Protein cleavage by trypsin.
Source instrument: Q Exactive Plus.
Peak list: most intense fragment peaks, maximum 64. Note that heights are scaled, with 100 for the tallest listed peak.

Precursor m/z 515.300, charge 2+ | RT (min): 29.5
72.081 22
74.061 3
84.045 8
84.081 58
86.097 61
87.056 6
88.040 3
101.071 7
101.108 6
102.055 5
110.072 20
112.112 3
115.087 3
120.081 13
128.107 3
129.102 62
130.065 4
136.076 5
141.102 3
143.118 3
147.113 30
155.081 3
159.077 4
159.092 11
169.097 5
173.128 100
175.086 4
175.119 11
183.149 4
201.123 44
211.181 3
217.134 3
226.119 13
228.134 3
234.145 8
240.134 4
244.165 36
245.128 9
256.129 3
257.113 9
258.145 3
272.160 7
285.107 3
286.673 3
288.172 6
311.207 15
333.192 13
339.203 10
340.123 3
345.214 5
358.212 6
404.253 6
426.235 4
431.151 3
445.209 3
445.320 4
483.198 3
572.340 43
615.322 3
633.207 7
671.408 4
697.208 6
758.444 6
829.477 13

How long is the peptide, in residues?
The peptide is 11 residues long.

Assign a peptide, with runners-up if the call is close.
SLASVPAGISK (99%)

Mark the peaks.
mz,ion
147.113,y1
234.145,y2
404.253,y4
572.340,y6
286.673,y6++
671.408,y7
758.444,y8
829.477,y9
201.123,b2
272.160,b3
129.102,y1-H2O
173.128,a2
244.165,a3
141.102,internal PA-CO
159.077,internal AS
169.097,internal PA
226.119,internal PAG
240.134,internal ASV-H2O
258.145,internal ASV
339.203,internal PAGI
426.235,internal PAGIS
72.081,imm. V
84.081,imm. K-NH3
86.097,imm. L/I
101.108,imm. K

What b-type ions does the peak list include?
b2 and b3.